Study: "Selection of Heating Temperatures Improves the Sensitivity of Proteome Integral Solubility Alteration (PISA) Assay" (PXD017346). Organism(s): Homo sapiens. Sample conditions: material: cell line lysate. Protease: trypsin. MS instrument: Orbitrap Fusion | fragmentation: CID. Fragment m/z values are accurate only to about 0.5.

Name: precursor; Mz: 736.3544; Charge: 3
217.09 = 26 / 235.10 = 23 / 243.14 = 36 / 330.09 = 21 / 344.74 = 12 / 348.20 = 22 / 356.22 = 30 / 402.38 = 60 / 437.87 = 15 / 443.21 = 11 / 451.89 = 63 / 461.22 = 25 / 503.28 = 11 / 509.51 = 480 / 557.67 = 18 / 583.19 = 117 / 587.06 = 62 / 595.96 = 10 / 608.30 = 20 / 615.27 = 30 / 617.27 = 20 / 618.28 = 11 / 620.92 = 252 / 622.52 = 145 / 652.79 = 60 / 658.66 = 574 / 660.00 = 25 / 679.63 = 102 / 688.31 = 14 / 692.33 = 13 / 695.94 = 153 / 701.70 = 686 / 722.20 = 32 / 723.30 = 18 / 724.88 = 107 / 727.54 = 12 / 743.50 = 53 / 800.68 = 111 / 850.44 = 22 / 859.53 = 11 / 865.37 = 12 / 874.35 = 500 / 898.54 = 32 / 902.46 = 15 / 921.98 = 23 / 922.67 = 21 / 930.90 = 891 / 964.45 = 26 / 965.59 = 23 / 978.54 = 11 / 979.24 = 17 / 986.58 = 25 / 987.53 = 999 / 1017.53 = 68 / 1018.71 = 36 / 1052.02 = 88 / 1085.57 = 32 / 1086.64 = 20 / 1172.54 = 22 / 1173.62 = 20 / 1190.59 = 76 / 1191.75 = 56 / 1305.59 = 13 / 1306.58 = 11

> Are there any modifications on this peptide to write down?
Yes, report a TMT 6/10/11-plex tag on the N-terminus.

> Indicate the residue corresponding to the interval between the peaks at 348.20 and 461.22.
Observed 113.02, residue mass 113.08, matched to leucine or isoleucine (L/I).

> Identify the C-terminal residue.
Serine (S)

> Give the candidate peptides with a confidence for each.
* (+229.16)-SHYADVDPENQNFLLES	almost certain

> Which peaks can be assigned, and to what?
930.90 b14 2+, 874.35 b13 2+, 509.51 b7 2+, 622.52 b9 2+, 800.68 b12 2+, 679.63 b10 2+, 1190.59 y10, 1017.53 b7, 451.89 b6 2+, 402.38 b5 2+, 1191.75 y10 13C, 743.50 b11 2+, 1018.71 b7 13C, 722.20 y6, 217.09 y2-H2O, 964.45 y8, 461.22 y4, 235.10 y2, 1172.54 y10-H2O, 850.44 y7, 348.20 y3, 330.09 y3-H2O, 1173.62 y10-H2O 13C, 723.30 y6 13C, 1305.59 y11, 1306.58 y11 13C